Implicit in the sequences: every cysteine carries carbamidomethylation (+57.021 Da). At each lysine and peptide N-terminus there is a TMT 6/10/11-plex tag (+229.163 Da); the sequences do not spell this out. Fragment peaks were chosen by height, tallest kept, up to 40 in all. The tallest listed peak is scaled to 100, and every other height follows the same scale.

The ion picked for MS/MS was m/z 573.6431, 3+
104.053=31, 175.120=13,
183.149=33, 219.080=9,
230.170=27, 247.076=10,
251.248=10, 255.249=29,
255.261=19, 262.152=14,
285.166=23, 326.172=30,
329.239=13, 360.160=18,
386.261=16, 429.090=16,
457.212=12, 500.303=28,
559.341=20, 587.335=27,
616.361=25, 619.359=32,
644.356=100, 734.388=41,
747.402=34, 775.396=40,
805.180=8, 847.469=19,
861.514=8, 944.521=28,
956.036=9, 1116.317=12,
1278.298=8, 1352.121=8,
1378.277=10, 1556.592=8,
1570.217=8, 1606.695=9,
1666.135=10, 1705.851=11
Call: VGNSGMPLDMLISR
Chance of being right: 99%
Competing matches: nothing close
Modified residues: only the fixed ones | Elemental formula: C70[13C]4H128N19[15N]O22S2 | Error: +1.0 ppm | Matched intensity: 71% | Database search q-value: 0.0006 | Precursor neutral mass: 1717.907 Da
Annotated peaks: 175.120: y1, 262.152: y2, 619.359: y5, 734.388: y6, 847.469: y7, 944.521: y8, 329.239: b1, 386.261: b2, 500.303: b3, 587.335: b4, 644.356: b5, 775.396: b6, 559.341: a4, 616.361: a5, 747.402: a6, 219.080: internal DM-28, 247.076: internal DM, 326.172: internal PLD, 360.160: internal LDM, 457.212: internal MPLD, 104.053: imm M, 230.170: whole tag

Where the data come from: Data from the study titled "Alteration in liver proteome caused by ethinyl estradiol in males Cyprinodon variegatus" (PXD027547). Biological source: Cyprinodon variegatus. Conditions of this sample: run type: fraction series; material: liver; sex: male; TMT mix: 5 ethinyl estradiol 100 ng/L pools and 5 solvent control (DMSO) pools; time: 7 days exposure. Enzyme used for proteolysis: trypsin. Instrument used: LTQ Orbitrap Elite.